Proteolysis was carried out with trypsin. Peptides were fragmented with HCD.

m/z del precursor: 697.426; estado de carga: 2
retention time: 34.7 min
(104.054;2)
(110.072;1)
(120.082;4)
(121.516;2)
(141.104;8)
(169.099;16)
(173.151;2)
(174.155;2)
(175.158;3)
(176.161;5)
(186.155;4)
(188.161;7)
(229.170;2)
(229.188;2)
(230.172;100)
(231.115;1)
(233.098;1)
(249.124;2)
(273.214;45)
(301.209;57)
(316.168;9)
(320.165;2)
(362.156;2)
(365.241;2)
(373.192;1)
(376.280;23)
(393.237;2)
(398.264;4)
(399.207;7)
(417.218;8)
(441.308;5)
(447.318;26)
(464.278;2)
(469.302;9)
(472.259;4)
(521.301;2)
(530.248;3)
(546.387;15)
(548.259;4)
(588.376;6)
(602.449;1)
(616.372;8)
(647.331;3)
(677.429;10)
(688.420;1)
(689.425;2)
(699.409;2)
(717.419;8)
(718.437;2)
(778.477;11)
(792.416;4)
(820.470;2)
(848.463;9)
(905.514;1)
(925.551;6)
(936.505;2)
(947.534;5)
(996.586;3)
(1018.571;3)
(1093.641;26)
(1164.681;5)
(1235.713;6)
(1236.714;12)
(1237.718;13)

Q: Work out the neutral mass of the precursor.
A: 1392.837 Da, the result of (m/z minus 1.00728) times 2.

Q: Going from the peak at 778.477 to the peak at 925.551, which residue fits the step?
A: The distance between the peaks is 147.074, which fits the residue mass of phenylalanine (F), 147.068.

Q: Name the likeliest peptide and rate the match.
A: [TMT6plex]-APAFTMVAK[TMT6plex]
Estimated confidence: firm

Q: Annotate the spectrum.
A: 104.054 immonium M, 120.082 immonium F, 141.104 internal PA-CO, 169.099 internal PA, 230.172 tag ion, 231.115 internal FT-H2O, 233.098 internal TM, 249.124 internal FT, 273.214 a1, 301.209 b1, 316.168 internal PAF, 320.165 internal AFT, 376.280 y1, 398.264 b2, 417.218 internal PAFT, 441.308 a3, 447.318 y2, 469.302 b3, 546.387 y3, 548.259 internal PAFTM, 588.376 a4, 616.372 b4, 647.331 internal PAFTMV, 677.429 y4, 688.420 p-H2O++, 689.425 a5, 699.409 b5-H2O, 717.419 b5, 778.477 y5, 820.470 a6, 848.463 b6, 925.551 y6, 947.534 b7, 996.586 y7, 1018.571 b8, 1093.641 y8

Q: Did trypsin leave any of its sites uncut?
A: Count: 0.